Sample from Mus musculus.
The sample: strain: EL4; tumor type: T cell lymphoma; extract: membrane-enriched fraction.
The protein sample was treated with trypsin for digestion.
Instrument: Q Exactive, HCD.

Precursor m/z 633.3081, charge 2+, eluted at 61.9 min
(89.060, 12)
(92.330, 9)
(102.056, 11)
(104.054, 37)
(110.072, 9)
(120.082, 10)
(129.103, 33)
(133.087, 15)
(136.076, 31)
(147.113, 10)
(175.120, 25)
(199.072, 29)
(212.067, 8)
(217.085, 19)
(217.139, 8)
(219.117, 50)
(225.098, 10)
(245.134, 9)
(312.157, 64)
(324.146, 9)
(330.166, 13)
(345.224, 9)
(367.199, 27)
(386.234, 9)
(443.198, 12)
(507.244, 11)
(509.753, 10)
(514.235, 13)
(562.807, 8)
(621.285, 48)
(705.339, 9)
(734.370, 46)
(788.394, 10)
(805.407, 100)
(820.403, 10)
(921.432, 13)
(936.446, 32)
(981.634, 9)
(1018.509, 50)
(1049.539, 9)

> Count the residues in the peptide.
Length: 12 residues.

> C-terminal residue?
The residue is lysine (K).

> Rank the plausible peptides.
ESLMALNSSEGK
Match confidence: 0.99

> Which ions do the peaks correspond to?
102.056  a1
104.054  imm. M
129.103  y1-H2O
147.113  y1
199.072  b2-H2O
217.085  b2
217.139  LM-CO internal
245.134  LM internal
312.157  b3-H2O
330.166  b3
443.198  b4-H2O
507.244  y5
514.235  b5-H2O
621.285  y6
734.370  y7
805.407  y8
936.446  y9
1049.539  y10

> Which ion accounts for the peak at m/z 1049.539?
That's y10 at m/z 1049.539, in other words the last 10 residues (LMALNSSEGK), charge 1+.

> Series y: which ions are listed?
y1, y5, y6, y7, y8, y9 and y10.